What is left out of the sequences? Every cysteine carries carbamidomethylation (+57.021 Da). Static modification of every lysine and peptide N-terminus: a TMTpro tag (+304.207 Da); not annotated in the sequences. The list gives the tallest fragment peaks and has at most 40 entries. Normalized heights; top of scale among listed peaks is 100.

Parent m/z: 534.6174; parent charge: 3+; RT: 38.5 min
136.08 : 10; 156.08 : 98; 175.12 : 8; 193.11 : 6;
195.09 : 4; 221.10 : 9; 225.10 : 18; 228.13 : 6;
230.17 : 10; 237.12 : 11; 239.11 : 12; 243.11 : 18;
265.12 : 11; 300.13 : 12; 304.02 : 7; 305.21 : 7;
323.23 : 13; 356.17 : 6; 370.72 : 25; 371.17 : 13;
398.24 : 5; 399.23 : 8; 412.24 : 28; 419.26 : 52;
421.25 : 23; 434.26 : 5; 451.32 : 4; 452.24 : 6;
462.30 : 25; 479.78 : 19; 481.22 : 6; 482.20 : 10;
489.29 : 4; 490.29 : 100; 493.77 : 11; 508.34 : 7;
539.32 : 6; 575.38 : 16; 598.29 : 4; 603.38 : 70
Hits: {"NAIHTYVQAGSH": 0.99}
Elemental formula: C64[13C]7H109N19[15N]2O21
Precursor mass error: +1.3 ppm
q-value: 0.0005
Protein: Catalase (Cat, P04762)
Position in protein: 507-518
Species: Rattus norvegicus
Precursor neutral mass: 1600.830 Da
Cleavage: one end was not made by the enzyme
Residues whose order the peaks leave open: V7-Q8
Fragment matches:
  156.08 y1 +H
  243.11 y2 +S
  300.13 y3 +G
  371.17 y4 +A
  598.29 y6 +VQ
  419.26 b1 +N
  490.29 b2 +A
  603.38 b3 +I
  370.72 b4^2 +H
  421.25 b5^2 +T
  225.10 y2-H2O
  481.22 y5-H2O
  482.20 y5-NH3
  412.24 b5-H2O^2
  493.77 b6-H2O^2
  462.30 a2
  575.38 a3
  221.10 int(HT-H2O)
  228.13 int(VQ)
  237.12 int(TY-CO)
  239.11 int(HT)
  265.12 int(TY)
  136.08 immonium Y
  305.21 intact tag

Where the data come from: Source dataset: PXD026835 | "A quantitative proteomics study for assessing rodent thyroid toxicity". Source organism: Rattus norvegicus. Sample details: strain: Wistar (RjHan:WI), male; material: liver; fraction: 1. Digestion of the proteins employed trypsin. The mass spectrometer used was Q Exactive HF, with HCD as the fragmentation method.